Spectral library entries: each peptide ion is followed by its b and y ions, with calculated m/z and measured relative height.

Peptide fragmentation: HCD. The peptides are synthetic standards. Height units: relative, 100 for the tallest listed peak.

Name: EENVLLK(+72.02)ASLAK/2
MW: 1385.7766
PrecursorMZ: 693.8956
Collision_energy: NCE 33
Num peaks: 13
147.113 14 y1
218.150 1 y2
345.213 2 y6²⁺
401.755 3 y7²⁺
458.297 9 y8²⁺
472.204 100 b4
489.303 71 y5
585.288 50 b5
689.419 88 y6
698.372 20 b6
802.503 85 y7
898.488 8 b7
915.587 77 y8

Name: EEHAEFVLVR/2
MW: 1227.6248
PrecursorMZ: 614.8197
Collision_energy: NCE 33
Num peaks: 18
175.119 37 y1
259.092 2 b2
274.187 6 y2
387.271 11 y3
396.151 26 b3
467.188 7 b4
485.777 72 y8²⁺
486.340 10 y4
550.298 3 y9²⁺
596.231 5 b5
633.408 34 y5
743.299 3 b6
762.451 61 y6
833.488 100 y7
842.368 4 b7
955.452 2 b8
970.547 16 y8
1099.589 1 y9

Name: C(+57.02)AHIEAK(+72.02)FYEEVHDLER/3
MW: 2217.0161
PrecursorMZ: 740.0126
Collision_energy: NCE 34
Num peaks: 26
175.119 51 y1
304.162 8 y2
335.169 51 y5²⁺
384.704 16 y6²⁺
417.246 45 y3
449.225 8 y7²⁺
513.746 5 y8²⁺
532.273 59 y4
595.278 7 y9²⁺
668.812 7 y10²⁺
669.331 100 y5
725.819 2 b11²⁺
768.400 53 y6
768.870 7 y11²⁺
804.389 8 y12²⁺
868.910 12 y13²⁺
897.442 62 y7
925.452 8 y14²⁺
993.981 5 y15²⁺
1026.485 67 y8
1029.500 50 y16²⁺
1189.548 59 y9
1336.617 37 y10
1536.733 3 y11
1607.770 4 y12
1736.813 4 y13

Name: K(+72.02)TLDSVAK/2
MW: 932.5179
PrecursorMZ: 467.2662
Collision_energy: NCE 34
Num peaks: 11
147.113 49 y1
218.150 59 y2
302.171 26 b2
317.218 12 y3
404.250 43 y4
415.255 8 b3
519.277 38 y5
530.282 7 b4
617.314 7 b5
632.361 100 y6
733.409 95 y7

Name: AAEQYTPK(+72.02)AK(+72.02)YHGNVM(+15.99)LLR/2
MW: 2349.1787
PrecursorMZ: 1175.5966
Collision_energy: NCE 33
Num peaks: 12
143.081 74 b2
175.119 100 y1
272.124 71 b3
400.183 62 b4
563.246 45 b5
664.294 34 b6
818.455 53 y7
843.953 66 y13²⁺
955.514 82 y8
1118.578 74 y9
1318.694 45 y10
1686.900 50 y13

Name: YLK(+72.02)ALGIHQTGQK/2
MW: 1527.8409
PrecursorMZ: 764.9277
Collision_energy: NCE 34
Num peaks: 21
147.113 33 y1
275.171 4 y2
277.155 17 b2
332.193 12 y3
433.241 23 y4
477.271 77 b3
491.277 6 y9²⁺
548.308 21 b4
561.299 24 y5
626.854 41 y11²⁺
661.392 4 b5
683.396 9 y12²⁺
698.358 65 y6
718.413 4 b6
811.442 11 y7
868.464 100 y8
968.556 5 b8
981.548 67 y9
1052.585 99 y10
1197.663 4 b10
1252.701 46 y11

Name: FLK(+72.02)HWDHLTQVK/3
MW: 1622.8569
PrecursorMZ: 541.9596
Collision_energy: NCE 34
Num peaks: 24
147.113 69 y1
246.181 32 y2
261.160 14 b2
363.219 17 y6²⁺
374.240 12 y3
461.276 26 b3
475.287 58 y4
513.772 17 y8²⁺
518.754 28 b7²⁺
575.296 14 b8²⁺
582.301 87 y9²⁺
588.372 32 y5
598.335 11 b4
625.819 14 b9²⁺
682.359 100 y10²⁺
689.849 13 b10²⁺
725.430 29 y6
738.902 36 y11²⁺
784.414 5 b5
840.457 30 y7
899.441 11 b6
1026.537 52 y8
1036.500 15 b7
1163.596 20 y9

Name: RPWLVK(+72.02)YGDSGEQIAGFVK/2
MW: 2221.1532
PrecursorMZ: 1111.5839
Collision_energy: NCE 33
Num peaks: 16
147.113 95 y1
246.181 46 y2
450.271 100 y4
521.308 57 y5
634.392 37 y6
652.393 46 b5
730.862 46 b12²⁺
794.891 40 b13²⁺
852.509 35 b6
988.997 41 b17²⁺
1015.572 46 b7
1035.547 48 y10
1187.621 67 b9
1274.653 41 b10
1460.717 71 b12
1588.775 80 b13

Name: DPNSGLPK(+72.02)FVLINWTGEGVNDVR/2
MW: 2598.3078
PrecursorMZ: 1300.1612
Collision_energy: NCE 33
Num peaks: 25
175.119 25 y1
213.087 11 b2
274.187 100 y2
327.130 9 b3
389.214 4 y3
414.162 10 b4
471.183 48 b5
503.257 9 y4
584.267 46 b6
602.326 3 y5
659.347 40 y6
788.390 5 y7
845.411 29 y8
881.436 6 b8
946.459 29 y9
1008.531 3 y17²⁺
1028.505 6 b9
1127.573 4 b10
1132.538 26 y10
1246.581 67 y11
1359.665 38 y12
1472.749 49 y13
1571.818 29 y14
1718.886 19 y15
1919.002 3 y16

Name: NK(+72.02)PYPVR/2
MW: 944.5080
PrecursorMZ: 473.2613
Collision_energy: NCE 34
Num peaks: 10
175.119 16 y1
274.187 1 y2
315.166 19 b2
316.182 1 y5²⁺
371.240 13 y3
412.219 1 b3
416.240 1 y6²⁺
534.303 6 y4
631.356 100 y5
831.472 1 y6

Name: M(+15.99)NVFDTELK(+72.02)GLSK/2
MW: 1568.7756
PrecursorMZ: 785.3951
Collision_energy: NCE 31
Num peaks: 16
147.113 42 y1
234.145 23 y2
262.086 72 b2
347.229 8 y3
361.154 100 b3
404.250 67 y4
508.222 3 b4
604.366 30 y5
612.284 5 b10²⁺
717.451 11 y6
846.493 21 y7
947.541 17 y8
1062.568 24 y9
1209.636 81 y10
1223.561 1 b10
1308.705 33 y11

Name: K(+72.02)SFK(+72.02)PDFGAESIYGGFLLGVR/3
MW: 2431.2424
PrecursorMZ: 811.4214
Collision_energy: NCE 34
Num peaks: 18
175.119 30 y1
288.155 8 b2
331.209 11 y3
435.224 14 b3
444.293 8 y4
526.258 18 b8²⁺
557.377 6 y5
561.777 6 b9²⁺
635.340 28 b4
761.467 20 y7
818.488 68 y8
847.420 8 b6
981.552 100 y9
994.488 8 b7
1051.510 12 b8
1094.636 12 y10
1122.547 6 b9
1181.668 17 y11

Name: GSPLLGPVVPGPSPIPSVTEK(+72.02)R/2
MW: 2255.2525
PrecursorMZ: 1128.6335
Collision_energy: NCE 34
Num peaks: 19
175.119 11 y1
242.114 6 b3
355.198 6 b4
375.235 5 y2
468.282 6 b5
525.303 6 b6
622.356 2 b7
718.891 16 y13²⁺
721.424 3 b8
768.425 4 y14²⁺
820.493 6 b9
888.479 14 y7
1098.615 9 y9
1282.700 6 y11
1339.722 6 y12
1436.774 100 y13
1535.843 7 y14
1731.964 8 y16
1788.985 11 y17

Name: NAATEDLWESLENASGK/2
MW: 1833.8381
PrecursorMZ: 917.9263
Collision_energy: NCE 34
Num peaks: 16
147.113 33 y1
186.087 100 b2
204.134 23 y2
257.124 48 b3
291.166 34 y3
362.203 19 y4
476.246 59 y5
605.289 40 y6
718.373 25 y7
805.405 85 y8
934.448 75 y9
1030.448 18 b9
1120.527 79 y10
1233.611 43 y11
1348.638 29 y12
1477.681 23 y13